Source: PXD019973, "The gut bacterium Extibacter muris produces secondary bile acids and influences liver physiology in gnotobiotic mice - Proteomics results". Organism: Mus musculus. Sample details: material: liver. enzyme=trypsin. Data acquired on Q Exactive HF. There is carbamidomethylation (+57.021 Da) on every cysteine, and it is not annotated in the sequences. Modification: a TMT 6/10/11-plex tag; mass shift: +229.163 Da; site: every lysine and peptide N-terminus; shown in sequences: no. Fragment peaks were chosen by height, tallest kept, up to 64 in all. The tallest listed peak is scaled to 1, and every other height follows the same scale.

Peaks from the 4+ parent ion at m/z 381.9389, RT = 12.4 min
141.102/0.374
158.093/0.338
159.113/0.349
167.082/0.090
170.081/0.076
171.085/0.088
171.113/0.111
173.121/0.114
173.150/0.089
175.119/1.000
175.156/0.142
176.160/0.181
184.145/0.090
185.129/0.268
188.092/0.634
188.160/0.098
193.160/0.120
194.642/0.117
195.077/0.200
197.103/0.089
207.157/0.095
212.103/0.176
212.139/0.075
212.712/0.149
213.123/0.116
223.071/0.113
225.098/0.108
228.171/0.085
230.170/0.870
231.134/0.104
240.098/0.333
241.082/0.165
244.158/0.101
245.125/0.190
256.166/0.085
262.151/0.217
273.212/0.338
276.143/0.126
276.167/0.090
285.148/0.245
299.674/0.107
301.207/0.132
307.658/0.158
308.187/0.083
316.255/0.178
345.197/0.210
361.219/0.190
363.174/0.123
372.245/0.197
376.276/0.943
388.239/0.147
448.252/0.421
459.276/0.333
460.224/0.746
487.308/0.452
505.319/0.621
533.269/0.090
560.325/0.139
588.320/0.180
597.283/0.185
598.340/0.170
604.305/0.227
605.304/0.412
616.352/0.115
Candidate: DDHQQSHSVSR
Est. probability: 99%
Molecular formula: C58[13C]4H98N21[15N]O23 | Calculated mass: 1523.7280 Da | Precursor error: -1.0 ppm | Explained intensity: 31% | Cleavages seen: 8 of 10 | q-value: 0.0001 | Protein match: Protein transport protein Sec16B (Sec16b, Q91XT4) | Species: Mus musculus | Observed mass: 1523.726 Da
Peak identities: 158.093 is y1-NH3 | 175.119 is y1 | 230.170 is cleaved tag | 245.125 is y2-NH3 | 262.151 is y2 | 345.197 is b1 | 361.219 is y3 | 363.174 is b4++ | 448.252 is y4 | 460.224 is b2 | 533.269 is y9++ | 597.283 is b3